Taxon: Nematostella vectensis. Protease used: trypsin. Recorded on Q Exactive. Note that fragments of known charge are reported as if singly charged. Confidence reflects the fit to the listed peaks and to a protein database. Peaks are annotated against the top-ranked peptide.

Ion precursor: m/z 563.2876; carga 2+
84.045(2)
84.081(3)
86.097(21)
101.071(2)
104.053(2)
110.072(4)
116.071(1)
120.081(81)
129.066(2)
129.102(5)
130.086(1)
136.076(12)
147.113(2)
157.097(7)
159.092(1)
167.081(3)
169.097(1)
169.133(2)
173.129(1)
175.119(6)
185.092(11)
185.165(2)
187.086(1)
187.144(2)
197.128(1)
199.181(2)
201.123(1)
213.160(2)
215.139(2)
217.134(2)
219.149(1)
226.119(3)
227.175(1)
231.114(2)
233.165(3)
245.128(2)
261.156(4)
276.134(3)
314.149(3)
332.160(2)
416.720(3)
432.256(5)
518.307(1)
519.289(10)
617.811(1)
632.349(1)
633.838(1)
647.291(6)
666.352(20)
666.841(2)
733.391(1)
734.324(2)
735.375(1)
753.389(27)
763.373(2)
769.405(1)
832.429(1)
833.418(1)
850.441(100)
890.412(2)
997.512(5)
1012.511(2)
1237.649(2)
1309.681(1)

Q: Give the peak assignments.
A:
- y8+, 850.44
- F immonium, 120.08
- y7+, 753.39
- L/I immonium, 86.10
- y6+, 666.35
- int. PS, 185.09
- y5+, 519.29
- int. PS-CO, 157.10
- y1+, 175.12
- y4+, 432.26
- y9+, 997.51
- b3+, 276.13
- y8-H2O++, 416.72
- int. FPS-H2O, 314.15
- int. PS-H2O, 167.08
- int. FP, 245.13
- b2+, 129.07
- a2+, 101.07
- int. FPS, 332.16
- int. FP-CO, 217.13
- y8-NH3+, 833.42
- y7-H2O+, 735.38
- int. LS-CO, 173.13
- y8-H2O+, 832.43
- int. LS, 201.12

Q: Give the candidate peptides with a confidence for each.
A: AGFPSFSGLSR
Conf.: 99%

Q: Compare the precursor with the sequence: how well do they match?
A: m/z (calc) = 563.2880; error = -0.7 ppm.

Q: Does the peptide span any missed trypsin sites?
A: No missed sites.